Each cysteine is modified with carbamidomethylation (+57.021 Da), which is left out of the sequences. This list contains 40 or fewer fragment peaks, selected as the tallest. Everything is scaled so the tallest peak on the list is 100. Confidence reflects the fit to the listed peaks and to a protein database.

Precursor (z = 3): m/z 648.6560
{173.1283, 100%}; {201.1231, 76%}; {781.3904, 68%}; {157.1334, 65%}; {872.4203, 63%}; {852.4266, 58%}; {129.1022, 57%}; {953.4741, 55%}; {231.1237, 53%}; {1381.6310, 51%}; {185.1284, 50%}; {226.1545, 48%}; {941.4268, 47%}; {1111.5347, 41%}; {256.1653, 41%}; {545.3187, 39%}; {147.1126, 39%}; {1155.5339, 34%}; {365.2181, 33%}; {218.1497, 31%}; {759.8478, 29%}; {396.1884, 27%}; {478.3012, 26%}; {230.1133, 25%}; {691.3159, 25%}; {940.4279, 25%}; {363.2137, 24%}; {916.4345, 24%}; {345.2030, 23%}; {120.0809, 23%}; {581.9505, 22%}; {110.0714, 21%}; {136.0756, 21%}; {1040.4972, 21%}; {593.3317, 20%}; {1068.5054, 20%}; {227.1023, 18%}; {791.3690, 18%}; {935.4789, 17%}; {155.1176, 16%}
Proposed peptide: LSPKHPESN[Deamidated]TAGMDIFAK
Conf.: confident, 99%
Formula: C85H134N22O28S; Error: +0.2 ppm; Explained intensity: 67%; Cleavages seen: 13 of 17; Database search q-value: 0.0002; Protein match: Chloride intracellular channel protein 4 (CLIC4, Q9Y696); Species: Homo sapiens; Neutral mass: 1942.946 Da
Fragment assignments:
- imm H, 110.0714
- imm F, 120.0809
- y1-H2O, 129.1022
- y1, 147.1126
- a2, 173.1283
- b2, 201.1231
- y2, 218.1497
- int(PK), 226.1545
- int(PE), 227.1023
- int(TAG), 230.1133
- int(PKH), 363.2137
- y3, 365.2181
- y4, 478.3012
- b5-H2O, 545.3187
- y16+++, 581.9505
- y5, 593.3317
- y13++, 691.3159
- y14++, 759.8478
- y7, 781.3904
- y8, 852.4266
- y16++, 872.4203
- y9, 953.4741
- y10, 1068.5054
- y11, 1155.5339
- y13, 1381.6310

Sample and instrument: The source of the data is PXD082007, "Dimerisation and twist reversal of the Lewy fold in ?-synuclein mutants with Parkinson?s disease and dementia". Species: Homo sapiens. Sample conditions: material: brain; extract: sarkosyl-insoluble fraction; clinical group: Parkinson's disease; method: label-free LC-MS/MS, Q Exactive Plus. Cleavage enzyme: trypsin. Fragmentation method: HCD.